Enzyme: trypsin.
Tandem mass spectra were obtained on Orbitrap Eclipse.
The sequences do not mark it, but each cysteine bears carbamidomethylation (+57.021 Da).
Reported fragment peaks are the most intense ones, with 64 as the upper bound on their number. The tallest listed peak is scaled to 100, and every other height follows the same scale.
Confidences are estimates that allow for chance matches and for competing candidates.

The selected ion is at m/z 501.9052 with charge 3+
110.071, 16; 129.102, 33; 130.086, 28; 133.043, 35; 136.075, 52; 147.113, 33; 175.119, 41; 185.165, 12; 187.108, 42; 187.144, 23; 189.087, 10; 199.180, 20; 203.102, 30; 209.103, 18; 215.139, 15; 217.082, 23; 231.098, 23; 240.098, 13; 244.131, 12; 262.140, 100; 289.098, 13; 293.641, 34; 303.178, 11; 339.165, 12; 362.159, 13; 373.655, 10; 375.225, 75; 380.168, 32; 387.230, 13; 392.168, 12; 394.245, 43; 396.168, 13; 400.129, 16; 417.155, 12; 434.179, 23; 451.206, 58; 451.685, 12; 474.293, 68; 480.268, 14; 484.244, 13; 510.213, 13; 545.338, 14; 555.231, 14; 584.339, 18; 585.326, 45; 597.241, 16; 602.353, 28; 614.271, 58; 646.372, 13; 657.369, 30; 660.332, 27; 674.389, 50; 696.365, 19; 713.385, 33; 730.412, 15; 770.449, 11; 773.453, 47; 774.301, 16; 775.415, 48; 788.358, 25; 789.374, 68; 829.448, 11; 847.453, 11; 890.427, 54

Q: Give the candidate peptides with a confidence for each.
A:
1. NQHAYCQQVLDK, 0.99

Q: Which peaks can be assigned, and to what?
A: 147.113 -> y1 +K, 262.140 -> y2 +D, 375.225 -> y3 +L, 474.293 -> y4 +V, 602.353 -> y5 +Q, 730.412 -> y6 +Q, 380.168 -> b3 +NQH, 451.206 -> b4 +A, 614.271 -> b5 +Y, 774.301 -> b6 +C, 451.685 -> b7(2+) +Q, 129.102 -> y1-18, 130.086 -> y1-17, 244.131 -> y2-18, 584.339 -> y5-18, 585.326 -> y5-17, 713.385 -> y6-17, 362.159 -> b3-18, 434.179 -> b4-17, 597.241 -> b5-17, 209.103 -> int. HA, 289.098 -> int. CQ, 417.155 -> int. CQQ, 110.071 -> immonium H, 133.043 -> immonium C(cam), 136.075 -> immonium Y

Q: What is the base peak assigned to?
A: The ion y2 gives the peak at m/z 262.140; it corresponds to the last 2 residues (DK), charge 1+.

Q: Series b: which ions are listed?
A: b3, b4, b5, b6 and b7.

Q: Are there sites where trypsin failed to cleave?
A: None.

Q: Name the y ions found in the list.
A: y1, y2, y3, y4, y5 and y6.